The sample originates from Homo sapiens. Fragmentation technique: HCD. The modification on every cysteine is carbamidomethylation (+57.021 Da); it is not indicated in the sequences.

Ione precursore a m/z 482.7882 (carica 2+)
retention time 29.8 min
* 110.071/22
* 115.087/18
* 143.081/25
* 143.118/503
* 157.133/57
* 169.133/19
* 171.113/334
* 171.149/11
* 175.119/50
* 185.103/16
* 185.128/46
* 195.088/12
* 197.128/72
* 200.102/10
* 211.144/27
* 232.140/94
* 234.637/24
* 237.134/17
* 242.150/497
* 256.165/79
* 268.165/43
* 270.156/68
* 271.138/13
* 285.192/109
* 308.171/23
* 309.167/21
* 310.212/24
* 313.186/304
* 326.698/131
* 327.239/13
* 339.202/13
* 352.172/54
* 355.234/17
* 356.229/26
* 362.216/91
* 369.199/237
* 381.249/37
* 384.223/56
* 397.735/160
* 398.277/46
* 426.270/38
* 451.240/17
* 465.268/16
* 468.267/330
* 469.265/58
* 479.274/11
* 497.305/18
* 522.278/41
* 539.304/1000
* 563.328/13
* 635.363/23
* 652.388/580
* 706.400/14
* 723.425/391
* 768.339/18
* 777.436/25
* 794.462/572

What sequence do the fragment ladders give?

The precursor ion (m/z 482.7882, charge 2+) has a neutral mass of 963.562 Da.

y ions in order from the C-terminus, measured from water plus a proton (19.018):
y1 175.119: +156.101 = R
y2 232.140: +57.021 = G
y3 369.199: +137.059 = H
y4 468.267: +99.068 = V
y5 539.304: +71.037 = A
y6 652.388: +113.084 = L/I
y7 723.425: +71.037 = A
y8 794.462: +71.037 = A
Remaining mass between the last y ion and MH+: 170.11 = possibly A + V, or G + L/I

Start at 1.007 (a proton) and follow the b series from the N-terminus:
b2 171.113: +170.106 = possibly A + V, or G + L/I
b3 242.150: +71.037 = A
b4 313.186: +71.036 = A
b5 426.270: +113.084 = L/I
b6 497.305: +71.035 = A

That gives [gap 170.106]AALAVHGR; these steps do not settle the rest. I and L are not distinguished.

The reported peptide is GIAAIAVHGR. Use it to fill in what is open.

GI accounts for the 170.106 gap (calc. 170.106).
Whole peptide: calculated 963.561 Da, measured 963.562.

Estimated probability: 99%
Peak labels:
immonium H	110.07
internal-AA-28	115.09
internal-AA	143.08
a2	143.12
internal-IA-28	157.13
b2	171.11
y1	175.12
internal-IA	185.13
internal-HG	195.09
y2	232.14
internal-VH	237.13
b3	242.15
internal-IAA	256.17
y5^2+	270.16
a4	285.19
internal-AVH	308.17
b4	313.19
y6^2+	326.70
y3-17	352.17
internal-AIAV	355.23
y7^2+	362.22
y3	369.20
y8^2+	397.74
a5	398.28
b5	426.27
y4-17	451.24
y4	468.27
b6	497.31
y5-17	522.28
y5	539.30
y6-17	635.36
y6	652.39
y7-17	706.40
y7	723.43
y8-17	777.44
y8	794.46